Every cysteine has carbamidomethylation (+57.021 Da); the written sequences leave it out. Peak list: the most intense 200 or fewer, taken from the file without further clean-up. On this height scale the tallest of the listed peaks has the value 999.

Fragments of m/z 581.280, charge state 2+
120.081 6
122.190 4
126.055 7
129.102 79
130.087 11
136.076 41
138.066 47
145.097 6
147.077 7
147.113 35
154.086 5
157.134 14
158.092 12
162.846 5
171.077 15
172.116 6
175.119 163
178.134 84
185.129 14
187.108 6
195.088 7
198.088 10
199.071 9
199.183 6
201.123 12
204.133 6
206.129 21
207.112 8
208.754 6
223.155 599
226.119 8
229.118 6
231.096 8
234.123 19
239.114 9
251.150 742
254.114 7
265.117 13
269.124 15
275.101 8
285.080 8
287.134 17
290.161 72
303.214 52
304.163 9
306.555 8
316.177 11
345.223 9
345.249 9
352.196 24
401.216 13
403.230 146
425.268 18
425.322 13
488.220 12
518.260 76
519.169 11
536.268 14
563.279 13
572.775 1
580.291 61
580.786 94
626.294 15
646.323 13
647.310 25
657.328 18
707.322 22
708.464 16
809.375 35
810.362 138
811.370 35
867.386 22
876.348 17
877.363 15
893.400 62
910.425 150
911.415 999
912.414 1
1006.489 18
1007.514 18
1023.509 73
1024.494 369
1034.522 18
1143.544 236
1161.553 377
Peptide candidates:
1. HLTYEN(deam)VER (secure)
Calculated mass: 1160.5462 Da | Explained intensity: 71% | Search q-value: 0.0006 | Order taken from the database: Y4-E5
Annotated peaks: 175.119 y1, 304.163 y2, 403.230 y3, 518.260 y4, 810.362 y6, 911.415 y7, 1024.494 y8, 251.150 b2, 352.196 b3, 158.092 y1-NH3, 287.134 y2-NH3, 893.400 y7-H2O, 1006.489 y8-H2O, 626.294 b5-H2O, 223.155 a2, 1161.553 p, 201.123 int. VE-CO, 229.118 int. VE, 265.117 int. TY, 136.076 immonium Y, 811.370 y6+i, 912.414 y7+i

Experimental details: Species in the dataset: Homo sapiens and Mus musculus. The enzyme used for digestion was trypsin. Instrument used: Q Exactive.